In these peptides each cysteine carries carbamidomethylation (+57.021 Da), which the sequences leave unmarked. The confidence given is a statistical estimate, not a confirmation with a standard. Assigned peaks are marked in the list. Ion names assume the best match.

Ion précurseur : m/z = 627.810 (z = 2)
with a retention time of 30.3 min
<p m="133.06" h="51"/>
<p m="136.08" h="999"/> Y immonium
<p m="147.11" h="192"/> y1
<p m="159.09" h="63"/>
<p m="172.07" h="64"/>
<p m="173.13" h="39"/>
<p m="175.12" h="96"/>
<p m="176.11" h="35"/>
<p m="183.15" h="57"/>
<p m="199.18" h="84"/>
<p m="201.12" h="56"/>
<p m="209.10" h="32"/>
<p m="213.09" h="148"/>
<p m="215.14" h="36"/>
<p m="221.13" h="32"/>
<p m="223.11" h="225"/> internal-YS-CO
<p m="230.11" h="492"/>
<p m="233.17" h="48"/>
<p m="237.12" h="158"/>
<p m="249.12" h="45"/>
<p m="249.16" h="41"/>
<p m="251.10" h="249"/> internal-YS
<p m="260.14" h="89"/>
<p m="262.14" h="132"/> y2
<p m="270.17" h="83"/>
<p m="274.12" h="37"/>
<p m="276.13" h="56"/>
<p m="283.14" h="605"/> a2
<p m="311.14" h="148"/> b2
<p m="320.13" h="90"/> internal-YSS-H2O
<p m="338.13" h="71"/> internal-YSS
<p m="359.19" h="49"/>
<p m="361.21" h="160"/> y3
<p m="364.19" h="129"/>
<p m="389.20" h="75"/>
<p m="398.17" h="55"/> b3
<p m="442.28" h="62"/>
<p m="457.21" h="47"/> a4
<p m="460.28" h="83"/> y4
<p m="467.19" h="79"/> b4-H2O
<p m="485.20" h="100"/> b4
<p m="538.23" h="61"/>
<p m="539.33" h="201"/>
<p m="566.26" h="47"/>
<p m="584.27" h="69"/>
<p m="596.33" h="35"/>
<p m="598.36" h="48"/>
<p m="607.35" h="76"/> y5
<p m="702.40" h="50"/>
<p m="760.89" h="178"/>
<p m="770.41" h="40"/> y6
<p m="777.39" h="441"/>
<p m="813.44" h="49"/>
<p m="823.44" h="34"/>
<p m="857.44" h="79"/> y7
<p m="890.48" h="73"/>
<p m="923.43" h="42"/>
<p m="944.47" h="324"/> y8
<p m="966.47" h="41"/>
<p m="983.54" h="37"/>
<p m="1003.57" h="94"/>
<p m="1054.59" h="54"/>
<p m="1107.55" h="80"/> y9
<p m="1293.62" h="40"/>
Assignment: FYSSYFVVDK (confidence 99%)
Modifications: none
Monoisotopic mass: 1253.5968 Da
Backbone bonds with an ion: 9 of 9
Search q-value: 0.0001
Measured neutral mass: 1253.605 Da
Order not fixed by the main ion series: none

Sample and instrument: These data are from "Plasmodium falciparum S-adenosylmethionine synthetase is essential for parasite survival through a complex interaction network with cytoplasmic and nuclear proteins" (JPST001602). Sample conditions: organism: Plasmodium falciparum; strain: NF54; extract: streptavidin pull-down of biotinylated proteins; method: nanoLC-MS/MS Orbitrap Exploris 480 DDA positive mode. The digest was prepared with trypsin. Peptide fragmentation: HCD.